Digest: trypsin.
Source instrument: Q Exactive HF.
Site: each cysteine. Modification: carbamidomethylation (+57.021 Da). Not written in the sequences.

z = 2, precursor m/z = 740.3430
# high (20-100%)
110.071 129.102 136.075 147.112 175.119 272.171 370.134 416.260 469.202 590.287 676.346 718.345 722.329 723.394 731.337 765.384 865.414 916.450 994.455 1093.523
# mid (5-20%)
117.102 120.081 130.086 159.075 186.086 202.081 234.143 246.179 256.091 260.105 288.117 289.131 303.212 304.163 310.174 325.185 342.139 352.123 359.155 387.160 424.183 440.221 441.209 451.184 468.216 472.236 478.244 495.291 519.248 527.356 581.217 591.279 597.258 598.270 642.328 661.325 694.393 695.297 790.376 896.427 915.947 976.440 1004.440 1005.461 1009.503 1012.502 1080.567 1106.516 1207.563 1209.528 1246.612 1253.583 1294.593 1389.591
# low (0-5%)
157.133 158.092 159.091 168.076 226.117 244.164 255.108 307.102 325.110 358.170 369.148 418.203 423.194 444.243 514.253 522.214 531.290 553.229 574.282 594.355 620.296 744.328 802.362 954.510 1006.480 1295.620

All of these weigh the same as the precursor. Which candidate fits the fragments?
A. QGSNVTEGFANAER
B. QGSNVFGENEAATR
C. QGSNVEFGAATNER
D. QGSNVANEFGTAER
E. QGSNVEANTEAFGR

QGSNVEFGAATNER (C). Series b and y, matched ions: 8 for A, 9 for B, 14 for C, 9 for D and 8 for E.

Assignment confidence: secure
Peak identities: 994.455 y9, 865.414 y8, 731.337 precursor-H2O++, 718.345 y7, 469.202 b5-NH3, 175.119 y1, 370.134 b4-NH3, 590.287 y5, 1093.523 y10, 976.440 y9-H2O, 661.325 y6, 1207.563 y11, 519.248 y4, 186.086 b2, 202.081 internal-SN, 1294.593 y12, 387.160 b4, 597.258 b6-H2O, 468.216 b5-H2O, 256.091 b3-NH3, 120.081 imm. F, 304.163 y2, 369.148 b4-H2O, 168.076 b2-H2O, 255.108 b3-H2O, 418.203 y3, 358.170 internal-GSNV, 744.328 b7-H2O, 158.092 a2